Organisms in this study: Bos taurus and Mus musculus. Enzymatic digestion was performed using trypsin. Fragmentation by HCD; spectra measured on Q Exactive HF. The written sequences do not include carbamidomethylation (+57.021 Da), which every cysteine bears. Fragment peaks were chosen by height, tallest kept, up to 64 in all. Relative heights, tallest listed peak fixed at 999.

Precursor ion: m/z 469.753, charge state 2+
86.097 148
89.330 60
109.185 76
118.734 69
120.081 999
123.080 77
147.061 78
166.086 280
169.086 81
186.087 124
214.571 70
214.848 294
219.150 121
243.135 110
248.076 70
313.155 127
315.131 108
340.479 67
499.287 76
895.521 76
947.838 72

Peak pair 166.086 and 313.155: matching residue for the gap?
For a gap of 147.069, the match is phenylalanine (F), with residue mass 147.068.

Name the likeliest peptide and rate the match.
* GQELVVFF [95%]

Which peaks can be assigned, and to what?
86.097	imm L/I
120.081	imm F
166.086	y1
186.087	b2
243.135	int. EL
313.155	y2
315.131	b3

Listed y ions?
y1 and y2.

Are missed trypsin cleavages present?
It has none.